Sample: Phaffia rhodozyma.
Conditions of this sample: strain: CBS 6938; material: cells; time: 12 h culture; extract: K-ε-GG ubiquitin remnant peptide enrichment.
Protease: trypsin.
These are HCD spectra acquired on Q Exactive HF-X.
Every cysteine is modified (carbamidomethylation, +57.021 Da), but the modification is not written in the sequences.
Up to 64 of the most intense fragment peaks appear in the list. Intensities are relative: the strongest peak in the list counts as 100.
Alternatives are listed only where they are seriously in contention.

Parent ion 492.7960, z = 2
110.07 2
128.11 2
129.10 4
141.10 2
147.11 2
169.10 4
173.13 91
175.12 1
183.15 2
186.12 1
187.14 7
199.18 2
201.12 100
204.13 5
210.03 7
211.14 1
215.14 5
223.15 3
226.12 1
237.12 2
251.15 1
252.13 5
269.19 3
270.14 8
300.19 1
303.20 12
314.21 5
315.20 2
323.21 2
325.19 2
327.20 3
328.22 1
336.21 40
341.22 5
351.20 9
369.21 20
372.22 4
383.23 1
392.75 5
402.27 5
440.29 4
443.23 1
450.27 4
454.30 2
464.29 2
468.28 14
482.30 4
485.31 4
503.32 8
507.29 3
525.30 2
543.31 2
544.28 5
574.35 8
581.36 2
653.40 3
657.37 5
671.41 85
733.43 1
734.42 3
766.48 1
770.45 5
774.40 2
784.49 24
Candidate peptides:
- TLLLTGNPR - 90%
Error: +1.1 ppm; Intensity explained: 6%; Bond coverage: 5 of 8; Precursor neutral mass: 983.577 Da; Order taken from the database: T1-L2, G6-P8
Peak identities: 187.14 is a2; 770.45 is y7; 215.14 is b2; 657.37 is y6; 544.28 is y5; 581.36 is b6-H2O; 443.23 is y4; 175.12 is y1; 328.22 is b3
Probably mixed in: TVIPATVVGK, 2+, precursor 492.81. Ions: 147.11 is y1; 201.12 is b2; 204.13 is y2; 303.20 is y3; 314.21 is b3; 402.27 is y4; 482.30 is b5; 503.32 is y5; 574.35 is y6; 671.41 is y7; 784.49 is y8